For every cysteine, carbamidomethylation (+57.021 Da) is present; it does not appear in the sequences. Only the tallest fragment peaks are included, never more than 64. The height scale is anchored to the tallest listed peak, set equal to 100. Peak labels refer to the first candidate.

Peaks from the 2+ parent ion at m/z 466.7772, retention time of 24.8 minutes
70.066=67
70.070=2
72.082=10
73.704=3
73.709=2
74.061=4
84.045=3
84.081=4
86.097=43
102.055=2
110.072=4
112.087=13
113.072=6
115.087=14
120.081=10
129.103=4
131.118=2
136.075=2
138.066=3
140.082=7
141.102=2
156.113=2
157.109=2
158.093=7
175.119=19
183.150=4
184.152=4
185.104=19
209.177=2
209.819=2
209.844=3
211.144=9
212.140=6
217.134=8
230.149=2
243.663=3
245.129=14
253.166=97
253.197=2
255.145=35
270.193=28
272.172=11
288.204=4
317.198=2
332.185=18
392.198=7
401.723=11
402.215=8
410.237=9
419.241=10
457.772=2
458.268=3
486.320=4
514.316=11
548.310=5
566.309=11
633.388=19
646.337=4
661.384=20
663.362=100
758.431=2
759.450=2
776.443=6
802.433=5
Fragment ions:
| m/z | ion |
|---|---|
| 175.119 | y1+ +R |
| 272.172 | y2+ +P |
| 419.241 | y3+ +F |
| 566.309 | y4+ +F |
| 663.362 | y5+ +P |
| 332.185 | y5++ |
| 410.237 | y6++ +R |
| 270.193 | b2+ +IR |
| 514.316 | b4+ +PF |
| 661.384 | b5+ +F |
| 758.431 | b6+ +P |
| 157.109 | y1-H2O+ |
| 158.093 | y1-NH3+ |
| 255.145 | y2-NH3+ |
| 402.215 | y3-NH3+ |
| 646.337 | y5-NH3+ |
| 802.433 | y6-NH3+ |
| 401.723 | y6-NH3++ |
| 253.166 | b2-NH3+ |
| 486.320 | a4+ |
| 633.388 | a5+ |
| 457.772 | p-H2O++ |
| 458.268 | p-NH3++ |
| 217.134 | int(PF-CO) |
| 245.129 | int(PF) |
| 392.198 | int(PFF) |
| 70.066 | imm(P) |
| 86.097 | imm(L/I) |
| 112.087 | imm(R-NH3) |
| 120.081 | imm(F) |
Peptide candidates: {"IRPFFPR": "99%"}
PTMs: none
Chemical formula: C46H69N13O8
Calculated monoisotopic mass: 931.5392 Da
Cleavages seen: 6 of 6
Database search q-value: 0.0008
Precursor neutral mass: 931.540 Da
Order not fixed by the main ion series: none

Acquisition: Sample source (organism): Ursus arctos arctos. For digestion, trypsin was used. Precursors were fragmented using HCD; instrument: Q Exactive HF.